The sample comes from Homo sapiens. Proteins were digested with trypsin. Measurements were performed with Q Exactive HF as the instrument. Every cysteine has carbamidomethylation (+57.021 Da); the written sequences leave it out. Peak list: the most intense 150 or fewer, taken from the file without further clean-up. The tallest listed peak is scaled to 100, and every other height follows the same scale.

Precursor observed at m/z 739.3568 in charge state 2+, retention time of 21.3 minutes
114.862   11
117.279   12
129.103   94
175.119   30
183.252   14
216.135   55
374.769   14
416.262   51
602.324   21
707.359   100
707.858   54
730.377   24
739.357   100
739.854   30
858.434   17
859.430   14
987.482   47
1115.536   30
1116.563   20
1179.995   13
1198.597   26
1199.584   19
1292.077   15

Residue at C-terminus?
Residue: arginine (R).

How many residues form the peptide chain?
12 residues long.

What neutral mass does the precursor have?
With 1.00728 as the proton mass, (m/z − 1.00728) × 2 = 1476.699 Da.

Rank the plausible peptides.
SKM(ox)QEQQADLQR (confidence 99%)

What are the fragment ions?
707.359 precursor-CH4SO 2+ | 739.357 precursor 2+ | 216.135 b_2 | 707.858 precursor-CH4SO 2+ iso1 | 416.262 y_3 | 987.482 y_8 | 1115.536 y_9 | 175.119 y_1 | 739.854 precursor 2+ iso1 | 730.377 y_6 | 602.324 y_5 | 858.434 y_7 | 859.430 y_7 iso1

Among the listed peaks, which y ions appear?
y1, y3, y5, y6, y7, y8 and y9.